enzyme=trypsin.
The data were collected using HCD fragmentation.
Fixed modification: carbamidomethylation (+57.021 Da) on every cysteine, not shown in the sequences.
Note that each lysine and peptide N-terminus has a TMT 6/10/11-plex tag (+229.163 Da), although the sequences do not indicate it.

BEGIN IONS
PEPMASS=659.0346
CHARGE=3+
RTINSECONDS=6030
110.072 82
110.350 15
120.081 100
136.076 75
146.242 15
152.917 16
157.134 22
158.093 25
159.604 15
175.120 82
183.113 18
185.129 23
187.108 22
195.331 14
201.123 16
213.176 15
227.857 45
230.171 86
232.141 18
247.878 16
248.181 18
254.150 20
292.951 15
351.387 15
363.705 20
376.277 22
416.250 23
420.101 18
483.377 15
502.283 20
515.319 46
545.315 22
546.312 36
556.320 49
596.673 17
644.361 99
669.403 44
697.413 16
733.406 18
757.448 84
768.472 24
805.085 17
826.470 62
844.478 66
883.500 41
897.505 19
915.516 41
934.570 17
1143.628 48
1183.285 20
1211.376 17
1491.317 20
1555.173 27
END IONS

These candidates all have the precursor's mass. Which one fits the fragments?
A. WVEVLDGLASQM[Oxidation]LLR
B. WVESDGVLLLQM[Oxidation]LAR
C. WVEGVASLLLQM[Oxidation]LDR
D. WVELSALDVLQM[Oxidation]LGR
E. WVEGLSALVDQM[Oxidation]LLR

Candidate D: WVELSALDVLQM[Oxidation]LGR.

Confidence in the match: near certain, 99%
Matched peaks:
mz,ion
158.093,y1-NH3
175.120,y1
230.171,whole tag
232.141,y2
416.250,b1
515.319,b2
556.320,y5-CH4SO
644.361,b3
669.403,y6-CH4SO
733.406,y6
757.448,b4
768.472,y7-CH4SO
826.470,b5-H2O
844.478,b5
883.500,y8-CH4SO
897.505,b6-H2O
915.516,b6
1143.628,b8